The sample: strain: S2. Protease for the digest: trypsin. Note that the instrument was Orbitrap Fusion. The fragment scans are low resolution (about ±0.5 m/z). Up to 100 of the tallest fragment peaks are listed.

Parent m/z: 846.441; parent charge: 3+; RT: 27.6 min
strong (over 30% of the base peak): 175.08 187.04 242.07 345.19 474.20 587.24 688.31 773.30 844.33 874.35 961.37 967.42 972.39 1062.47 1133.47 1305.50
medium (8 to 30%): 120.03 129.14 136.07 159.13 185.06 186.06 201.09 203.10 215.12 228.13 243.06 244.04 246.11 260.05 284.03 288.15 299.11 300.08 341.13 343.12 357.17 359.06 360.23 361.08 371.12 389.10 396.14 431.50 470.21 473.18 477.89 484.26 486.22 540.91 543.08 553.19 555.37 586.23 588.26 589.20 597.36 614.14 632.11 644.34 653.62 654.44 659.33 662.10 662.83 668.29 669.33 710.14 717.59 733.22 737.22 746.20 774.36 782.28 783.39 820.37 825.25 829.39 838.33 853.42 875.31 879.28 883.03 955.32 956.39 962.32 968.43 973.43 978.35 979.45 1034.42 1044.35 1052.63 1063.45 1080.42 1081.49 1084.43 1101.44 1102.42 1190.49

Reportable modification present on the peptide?
No modifications to list.

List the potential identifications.
* VRIDALNANINELEQANADLNAR (confidence 99%)

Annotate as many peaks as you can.
1062.47 -> b10-H2O; 874.35 -> b16-H2O++ or b16-NH3++; 844.33 -> y8; 773.30 -> y7; 175.08 -> y1; 967.42 -> b9; 972.39 -> y9; 1101.44 -> y10; 473.18 -> y4; 1063.45 -> b10-H2O isotope; 588.26 -> y5; 659.33 -> y6; 774.36 -> y7 isotope; 185.06 -> b3++; 484.26 -> b4 or b9++; 668.29 -> b6; 973.43 -> y9 isotope; 540.91 -> b10++; 782.28 -> b7; 360.23 -> y3; 853.42 -> b8; 1084.43 -> y10-NH3; 1102.42 -> y10 isotope; 246.11 -> y2; 343.12 -> y3-NH3; 883.03 -> b16++; 669.33 -> b6 isotope

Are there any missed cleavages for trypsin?
Count: 1. Location: after R2.

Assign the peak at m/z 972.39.
The ion y9 accounts for m/z 972.39: the last 9 residues (QANADLNAR), charge 1+.

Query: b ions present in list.
b3, b6, b7, b8, b9, b10 and b16.